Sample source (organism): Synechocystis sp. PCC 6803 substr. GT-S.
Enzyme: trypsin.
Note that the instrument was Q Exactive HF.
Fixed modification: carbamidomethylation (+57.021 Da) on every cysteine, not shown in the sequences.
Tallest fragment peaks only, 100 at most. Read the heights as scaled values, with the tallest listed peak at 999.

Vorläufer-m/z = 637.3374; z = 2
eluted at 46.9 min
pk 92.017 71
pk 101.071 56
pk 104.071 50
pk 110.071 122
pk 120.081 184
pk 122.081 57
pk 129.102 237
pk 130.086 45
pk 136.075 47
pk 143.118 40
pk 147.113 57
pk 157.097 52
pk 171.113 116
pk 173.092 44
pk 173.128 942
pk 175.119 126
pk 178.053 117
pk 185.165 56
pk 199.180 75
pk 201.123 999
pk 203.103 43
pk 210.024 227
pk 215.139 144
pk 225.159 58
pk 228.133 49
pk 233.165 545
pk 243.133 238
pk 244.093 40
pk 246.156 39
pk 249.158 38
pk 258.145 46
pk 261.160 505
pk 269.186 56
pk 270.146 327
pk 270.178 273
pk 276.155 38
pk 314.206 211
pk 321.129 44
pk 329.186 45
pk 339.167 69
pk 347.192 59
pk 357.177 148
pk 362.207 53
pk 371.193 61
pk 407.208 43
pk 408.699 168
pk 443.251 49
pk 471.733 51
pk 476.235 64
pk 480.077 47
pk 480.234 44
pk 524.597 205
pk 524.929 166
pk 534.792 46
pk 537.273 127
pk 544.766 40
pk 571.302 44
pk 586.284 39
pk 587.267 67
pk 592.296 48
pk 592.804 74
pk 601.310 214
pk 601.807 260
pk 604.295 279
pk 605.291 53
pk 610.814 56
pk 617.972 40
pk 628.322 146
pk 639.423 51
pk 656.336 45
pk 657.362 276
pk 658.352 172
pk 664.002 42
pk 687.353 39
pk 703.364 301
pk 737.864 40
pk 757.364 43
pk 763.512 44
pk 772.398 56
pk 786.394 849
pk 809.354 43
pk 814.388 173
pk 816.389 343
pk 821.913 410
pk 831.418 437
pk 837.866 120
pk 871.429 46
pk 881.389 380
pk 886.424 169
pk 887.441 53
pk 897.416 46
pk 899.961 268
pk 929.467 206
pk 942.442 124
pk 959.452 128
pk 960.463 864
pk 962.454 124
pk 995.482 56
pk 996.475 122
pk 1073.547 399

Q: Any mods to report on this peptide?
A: None to report.

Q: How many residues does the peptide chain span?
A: Number of residues: 11.

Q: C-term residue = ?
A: Lysine, K.

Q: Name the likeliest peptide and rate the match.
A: SLIEQVQEAEK
Reliability: secure

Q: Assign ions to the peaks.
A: imm Q at 101.071, y1-H2O at 129.102, y1-NH3 at 130.086, y1 at 147.113, a2 at 173.128, b2 at 201.123, y2-H2O at 258.145, y2 at 276.155, b3 at 314.206, y3-H2O at 329.186, int EQV-H2O at 339.167, y3 at 347.192, int EQV at 357.177, int IEQ at 371.193, y7-H2O++ at 407.208, b4 at 443.251, y8-H2O++ at 471.733, y4 at 476.235, y9++ at 537.273, b5 at 571.302, y5-H2O at 586.284, y5-NH3 at 587.267, y5 at 604.295, precursor-H2O++ at 628.322, y6 at 703.364, y7-NH3 at 814.388, y7 at 831.418, y8-H2O at 942.442, y8 at 960.463, y9 at 1073.547

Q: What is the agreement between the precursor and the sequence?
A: Using the theoretical m/z of 637.3353, one obtains an error of +3.2 ppm.

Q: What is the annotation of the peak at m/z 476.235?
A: m/z 476.235 is y4: the last 4 residues (EAEK), charge 1+.